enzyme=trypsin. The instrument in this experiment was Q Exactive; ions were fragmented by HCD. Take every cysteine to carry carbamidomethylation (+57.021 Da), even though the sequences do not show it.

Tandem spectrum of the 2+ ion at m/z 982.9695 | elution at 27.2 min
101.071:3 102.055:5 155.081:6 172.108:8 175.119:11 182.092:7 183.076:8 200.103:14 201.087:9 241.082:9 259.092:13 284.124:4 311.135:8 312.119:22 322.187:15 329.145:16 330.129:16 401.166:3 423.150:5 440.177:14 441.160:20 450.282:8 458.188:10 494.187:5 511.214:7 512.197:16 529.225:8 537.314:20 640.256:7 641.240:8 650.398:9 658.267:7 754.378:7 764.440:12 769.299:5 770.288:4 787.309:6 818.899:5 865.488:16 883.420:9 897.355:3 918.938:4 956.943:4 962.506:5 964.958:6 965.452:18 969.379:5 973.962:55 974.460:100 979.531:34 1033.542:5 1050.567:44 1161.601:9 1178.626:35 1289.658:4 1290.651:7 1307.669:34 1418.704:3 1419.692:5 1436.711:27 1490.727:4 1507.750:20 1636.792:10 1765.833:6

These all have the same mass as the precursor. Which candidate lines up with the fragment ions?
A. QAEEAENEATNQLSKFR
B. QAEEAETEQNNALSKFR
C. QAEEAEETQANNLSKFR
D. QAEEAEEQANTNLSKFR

QAEEAEEQANTNLSKFR, option D. Matched b and y ions per candidate: 19 for A, 19 for B, 22 for C and 25 for D.

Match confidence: confident
Peak identities:
  101.071 a1
  102.055 imm. E
  172.108 a2
  175.119 y1
  182.092 b2-H2O
  183.076 b2-NH3
  200.103 b2
  201.087 int(AE)
  241.082 int(EE-H2O)
  259.092 int(EE)
  311.135 b3-H2O
  312.119 b3-NH3
  322.187 y2
  329.145 b3
  330.129 int(AEE)
  401.166 int(AEEA)
  440.177 b4-H2O
  441.160 b4-NH3
  450.282 y3
  458.188 b4
  511.214 b5-H2O
  512.197 b5-NH3
  529.225 b5
  537.314 y4
  640.256 b6-H2O
  641.240 b6-NH3
  650.398 y5
  658.267 b6
  754.378 y13²⁺
  764.440 y6
  769.299 b7-H2O
  770.288 b7-NH3
  787.309 b7
  818.899 y14²⁺
  865.488 y7
  883.420 y15²⁺
  897.355 b8-H2O
  918.938 y16²⁺
  962.506 y8-NH3
  969.379 b9-NH3
  973.962 prec-H2O²⁺
  974.460 prec-NH3²⁺
  979.531 y8
  1033.542 y9-NH3
  1050.567 y9
  1161.601 y10-NH3
  1178.626 y10
  1289.658 y11-H2O
  1290.651 y11-NH3
  1307.669 y11
  1418.704 y12-H2O
  1419.692 y12-NH3
  1436.711 y12
  1490.727 y13-NH3
  1507.750 y13
  1636.792 y14
  1765.833 y15